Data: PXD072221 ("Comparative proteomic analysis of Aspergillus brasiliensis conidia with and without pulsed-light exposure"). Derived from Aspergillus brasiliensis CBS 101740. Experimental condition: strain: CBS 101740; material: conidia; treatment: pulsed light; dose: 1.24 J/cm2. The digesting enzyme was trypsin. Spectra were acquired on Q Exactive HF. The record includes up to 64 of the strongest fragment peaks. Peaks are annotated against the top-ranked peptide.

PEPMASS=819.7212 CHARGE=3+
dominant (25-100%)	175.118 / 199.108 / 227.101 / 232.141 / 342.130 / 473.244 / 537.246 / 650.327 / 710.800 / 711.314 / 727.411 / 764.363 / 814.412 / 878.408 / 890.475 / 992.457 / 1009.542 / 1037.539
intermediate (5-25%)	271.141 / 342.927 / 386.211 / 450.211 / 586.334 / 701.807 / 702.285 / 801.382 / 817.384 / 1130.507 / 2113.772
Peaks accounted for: 175.118 -> y1, 232.141 -> y2, 450.211 -> y4, 537.246 -> y5, 650.327 -> y6, 764.363 -> y7, 878.408 -> y9, 992.457 -> y10, 710.800 -> y14^2+, 727.411 -> b6, 890.475 -> b7, 1037.539 -> b8, 386.211 -> y4-CH4SO, 473.244 -> y5-CH4SO, 814.412 -> y9-CH4SO, 1130.507 -> y12-CH4SO, 701.807 -> y14-H2O^2+, 702.285 -> y14-NH3^2+, 1009.542 -> a8, 199.108 -> int(PE-CO), 227.101 -> int(PE), 342.130 -> int(PED)
Call: KVWLAEYFPEDSNGGNLSM[Oxidation]AGR (0.99)
Mods: oxidation on M19
Molecular formula: C108H161N29O35S
Monoisotopic mass: 2456.1431 Da
Precursor mass error: -0.5 ppm
Share of listed intensity explained: 87%
Bonds covered: 11 of 21
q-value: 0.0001
Neutral mass: 2456.142 Da
Residues whose order the peaks leave open: K1-E6, P9-S12, M19-A20